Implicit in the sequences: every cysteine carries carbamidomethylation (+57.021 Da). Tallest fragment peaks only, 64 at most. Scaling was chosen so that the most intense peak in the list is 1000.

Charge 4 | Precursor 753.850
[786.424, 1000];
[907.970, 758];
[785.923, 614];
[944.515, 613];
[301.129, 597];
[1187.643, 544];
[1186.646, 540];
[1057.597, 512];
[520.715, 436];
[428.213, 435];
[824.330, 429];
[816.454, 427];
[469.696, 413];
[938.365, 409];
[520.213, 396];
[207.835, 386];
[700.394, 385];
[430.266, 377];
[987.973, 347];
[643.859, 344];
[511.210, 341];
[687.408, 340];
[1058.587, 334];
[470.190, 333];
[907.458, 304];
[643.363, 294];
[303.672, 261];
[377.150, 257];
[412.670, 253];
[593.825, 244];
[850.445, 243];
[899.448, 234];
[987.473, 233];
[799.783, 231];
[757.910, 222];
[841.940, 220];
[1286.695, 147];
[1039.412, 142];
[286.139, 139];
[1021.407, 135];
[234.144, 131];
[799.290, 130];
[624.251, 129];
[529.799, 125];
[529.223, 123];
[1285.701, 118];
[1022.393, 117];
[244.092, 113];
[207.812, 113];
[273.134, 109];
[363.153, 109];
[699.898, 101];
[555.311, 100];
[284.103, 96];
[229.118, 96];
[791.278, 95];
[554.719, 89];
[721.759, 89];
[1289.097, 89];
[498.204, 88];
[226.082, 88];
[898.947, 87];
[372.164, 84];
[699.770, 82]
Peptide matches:
* YHAHDEANTCNEGDLVEIQETRPVSK [99%]
Mods: only the fixed ones | Molecular formula: C125H194N38O47S | Cleavages seen: 19 of 25 | From protein: Small ribosomal subunit protein uS17 (rpsQ, A0A2S8IPS7) | Measured neutral mass: 3011.371 Da
Identified fragments: internal-NE-H2O 226.082 | internal-DL 229.118 | y2+ 234.144 | internal-NE 244.092 | a2+ 273.134 | internal-GDL 286.139 | b2+ 301.129 | b3+ 372.164 | b6++ 377.150 | b7++ 412.670 | y4+ 430.266 | b8++ 469.696 | b9-H2O++ 511.210 | b9++ 520.213 | b9++ M+1 520.715 | y10++ 593.825 | b5+ 624.251 | y11++ 643.363 | y11++ M+1 643.859 | y6+ 687.408 | y12++ 699.898 | b12++ 721.759 | y14++ 785.923 | y14++ M+1 786.424 | b14-NH3++ 799.290 | y7+ 816.454 | b7+ 824.330 | y15-NH3++ 841.940 | y15++ 850.445 | y16-NH3++ 898.947 | y16++ 907.458 | b8+ 938.365 | y8+ 944.515 | y17++ 987.473 | y17++ M+1 987.973 | b9-H2O+ 1021.407 | b9-NH3+ 1022.393 | b9+ 1039.412 | y9+ 1057.597 | y10+ 1186.646 | y10+ M+1 1187.643 | y11+ 1285.701 | y11+ M+1 1286.695

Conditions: Organism of origin: Burkholderia sp. H5.7(2011). Sample details: strain: SRS-46; genome: SAMN08567954; material: cells; treatment: untreated (no uranium); dose: 0 µM uranium; time: 1 day; medium: 4 M medium with 0.04% yeast extract. enzyme=trypsin. Note that the instrument was Q Exactive.